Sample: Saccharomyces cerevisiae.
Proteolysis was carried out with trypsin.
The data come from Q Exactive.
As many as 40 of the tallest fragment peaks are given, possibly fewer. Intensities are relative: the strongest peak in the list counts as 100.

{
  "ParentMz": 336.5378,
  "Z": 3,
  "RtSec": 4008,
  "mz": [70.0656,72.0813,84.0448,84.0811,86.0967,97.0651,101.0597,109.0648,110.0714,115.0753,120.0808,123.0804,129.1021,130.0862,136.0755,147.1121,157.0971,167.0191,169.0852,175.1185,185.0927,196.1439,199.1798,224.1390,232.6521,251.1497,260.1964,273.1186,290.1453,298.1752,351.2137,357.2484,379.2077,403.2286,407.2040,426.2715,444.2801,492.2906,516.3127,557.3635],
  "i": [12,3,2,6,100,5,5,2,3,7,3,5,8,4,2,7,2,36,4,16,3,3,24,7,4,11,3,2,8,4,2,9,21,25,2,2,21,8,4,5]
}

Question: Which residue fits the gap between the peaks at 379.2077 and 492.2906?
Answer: Gap 113.0829: leucine or isoleucine (L/I), residue mass 113.0841.

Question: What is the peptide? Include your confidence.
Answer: IHQILLDR (very high, 99%)

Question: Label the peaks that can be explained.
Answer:
mz,ion
175.1185,y1
290.1453,y2
403.2286,y3
516.3127,y4
251.1497,b2
379.2077,b3
492.2906,b4
273.1186,y2-NH3
351.2137,a3
84.0448,immonium Q-NH3
86.0967,immonium L/I
110.0714,immonium H

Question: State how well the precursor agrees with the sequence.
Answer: The error is -0.8 ppm relative to the theoretical m/z of 336.5381.

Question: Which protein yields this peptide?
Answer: Antiviral helicase SKI2 (SKI2, P35207), residues 1032 to 1039.

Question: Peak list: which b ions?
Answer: b2, b3 and b4.